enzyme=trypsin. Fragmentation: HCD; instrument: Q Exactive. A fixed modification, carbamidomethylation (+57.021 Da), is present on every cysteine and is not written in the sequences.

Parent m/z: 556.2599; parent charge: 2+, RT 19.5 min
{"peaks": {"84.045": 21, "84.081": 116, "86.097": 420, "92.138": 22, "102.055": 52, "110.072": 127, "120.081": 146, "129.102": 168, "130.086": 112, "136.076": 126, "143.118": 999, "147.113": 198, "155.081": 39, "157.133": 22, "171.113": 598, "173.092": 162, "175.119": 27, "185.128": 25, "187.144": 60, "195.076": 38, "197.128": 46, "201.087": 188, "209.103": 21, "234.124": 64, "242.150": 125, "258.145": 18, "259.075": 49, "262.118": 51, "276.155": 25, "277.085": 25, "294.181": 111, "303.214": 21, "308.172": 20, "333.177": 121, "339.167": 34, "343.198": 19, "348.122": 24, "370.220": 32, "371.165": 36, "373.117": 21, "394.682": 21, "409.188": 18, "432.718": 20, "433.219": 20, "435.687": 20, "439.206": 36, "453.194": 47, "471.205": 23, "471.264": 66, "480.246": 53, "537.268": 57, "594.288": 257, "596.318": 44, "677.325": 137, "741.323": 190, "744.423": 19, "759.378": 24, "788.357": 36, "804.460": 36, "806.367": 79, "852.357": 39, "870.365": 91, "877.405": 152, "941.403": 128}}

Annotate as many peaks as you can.
84.045 = imm. E-H2O | 84.081 = imm. K-NH3 | 86.097 = imm. L/I | 102.055 = imm. E | 120.081 = imm. F | 129.102 = y(1)-H2O | 130.086 = y(1)-NH3 | 143.118 = a(2) | 147.113 = y(1) | 157.133 = internal LA-CO | 171.113 = b(2) | 173.092 = internal AE-CO | 185.128 = internal LA | 201.087 = internal AE | 242.150 = b(3) | 258.145 = y(2)-H2O | 259.075 = internal EM[Oxidation]-H2O | 262.118 = internal GGF | 276.155 = y(2) | 277.085 = internal EM[Oxidation] | 333.177 = y(3) | 339.167 = y(7)-CH4SO²⁺ | 348.122 = internal AEM[Oxidation] | 371.165 = y(7)²⁺ | 435.687 = y(8)²⁺ | 439.206 = y(9)-CH4SO²⁺ | 471.205 = y(9)²⁺ | 480.246 = y(4) | 537.268 = y(5) | 594.288 = y(6) | 677.325 = y(7)-CH4SO | 741.323 = y(7) | 806.367 = y(8)-CH4SO | 852.357 = y(8)-H2O | 870.365 = y(8) | 877.405 = y(9)-CH4SO | 941.403 = y(9)

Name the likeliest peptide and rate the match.
#1 GLAEM[Oxidation]GGFGEK	high

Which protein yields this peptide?
K(+)-insensitive pyrophosphate-energized proton pump (hppA, A3DFC7, Acetivibrio thermocellus), residues 438 to 448.